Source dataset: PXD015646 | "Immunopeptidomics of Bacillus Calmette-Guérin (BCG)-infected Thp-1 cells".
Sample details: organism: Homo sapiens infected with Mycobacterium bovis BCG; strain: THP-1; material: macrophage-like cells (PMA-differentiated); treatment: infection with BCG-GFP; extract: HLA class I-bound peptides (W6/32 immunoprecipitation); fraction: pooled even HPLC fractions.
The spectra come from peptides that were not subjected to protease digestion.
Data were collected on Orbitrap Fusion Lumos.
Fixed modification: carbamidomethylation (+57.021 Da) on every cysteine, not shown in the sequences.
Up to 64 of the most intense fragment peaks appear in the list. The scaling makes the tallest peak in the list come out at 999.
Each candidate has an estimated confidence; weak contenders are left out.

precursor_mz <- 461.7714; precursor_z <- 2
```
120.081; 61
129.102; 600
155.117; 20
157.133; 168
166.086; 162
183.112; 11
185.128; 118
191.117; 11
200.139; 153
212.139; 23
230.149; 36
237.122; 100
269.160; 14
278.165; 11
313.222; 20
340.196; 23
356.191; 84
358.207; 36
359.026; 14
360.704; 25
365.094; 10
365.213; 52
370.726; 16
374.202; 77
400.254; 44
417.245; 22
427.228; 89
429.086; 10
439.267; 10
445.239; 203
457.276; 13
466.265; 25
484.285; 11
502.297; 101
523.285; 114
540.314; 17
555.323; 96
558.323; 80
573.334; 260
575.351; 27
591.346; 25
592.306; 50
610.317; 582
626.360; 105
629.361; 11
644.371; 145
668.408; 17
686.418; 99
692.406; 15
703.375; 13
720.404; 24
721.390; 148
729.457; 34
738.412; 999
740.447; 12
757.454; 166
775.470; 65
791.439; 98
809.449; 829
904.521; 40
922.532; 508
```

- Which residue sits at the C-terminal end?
  That is phenylalanine (F).

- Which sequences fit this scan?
  * IAKSGTKAF - 0.99

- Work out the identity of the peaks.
  F immonium: 120.08
a2: 157.13
y1: 166.09
b2: 185.13
int AK: 200.14
int TK-H2O: 212.14
int TK: 230.15
y2: 237.12
b3: 313.22
int GTKA: 358.21
y7-H2O^2: 360.70
y3: 365.21
int KSGT: 374.20
b4: 400.25
b5-H2O: 439.27
b5: 457.28
y4: 466.27
y5: 523.29
b6-H2O: 540.31
b6: 558.32
y6-H2O: 592.31
y6: 610.32
b7-H2O: 668.41
b7: 686.42
y7-H2O: 720.40
y7-NH3: 721.39
a8: 729.46
y7: 738.41
b8: 757.45
y8-H2O: 791.44
y8: 809.45
p: 922.53

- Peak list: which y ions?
  y1, y2, y3, y4, y5, y6, y7 and y8.

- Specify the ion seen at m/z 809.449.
  At m/z 809.449 the ion is y8, which denotes the last 8 residues (AKSGTKAF), charge 1+.

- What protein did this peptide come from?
  Heat shock protein HSP 90-alpha A2 (HSP90AA2P, Q14568, Homo sapiens), residues 110 to 118 (not unique: other genes encoding it, 2).

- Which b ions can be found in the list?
  b2, b3, b4, b5, b6, b7 and b8.